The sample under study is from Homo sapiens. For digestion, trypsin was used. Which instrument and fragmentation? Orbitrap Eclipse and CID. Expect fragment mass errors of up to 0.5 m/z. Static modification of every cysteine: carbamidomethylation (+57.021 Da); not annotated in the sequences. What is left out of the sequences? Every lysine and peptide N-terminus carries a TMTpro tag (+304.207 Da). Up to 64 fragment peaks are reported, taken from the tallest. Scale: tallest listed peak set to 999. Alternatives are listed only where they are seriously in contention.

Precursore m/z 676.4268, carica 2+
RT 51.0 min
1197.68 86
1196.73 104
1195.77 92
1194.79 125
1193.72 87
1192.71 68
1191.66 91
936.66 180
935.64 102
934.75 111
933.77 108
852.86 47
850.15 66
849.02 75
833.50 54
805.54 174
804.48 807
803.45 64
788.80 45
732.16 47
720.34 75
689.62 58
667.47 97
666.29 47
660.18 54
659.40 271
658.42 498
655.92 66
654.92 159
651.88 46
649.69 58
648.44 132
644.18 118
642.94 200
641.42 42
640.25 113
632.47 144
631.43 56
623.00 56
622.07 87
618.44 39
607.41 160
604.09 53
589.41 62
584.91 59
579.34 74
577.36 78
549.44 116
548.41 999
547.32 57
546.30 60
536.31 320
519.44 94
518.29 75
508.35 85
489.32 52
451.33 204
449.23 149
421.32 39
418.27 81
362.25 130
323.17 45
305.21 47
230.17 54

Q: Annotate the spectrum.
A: 451.33 y1, 519.44 b2, 548.41 y2, 549.44 y2 isotope, 632.47 b3, 667.47 p-H2O++, 689.62 b4, 720.34 y4, 804.48 b5, 805.54 b5 isotope, 833.50 y5

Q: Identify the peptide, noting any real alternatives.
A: TLLGDPK
Confidence in the match: 90%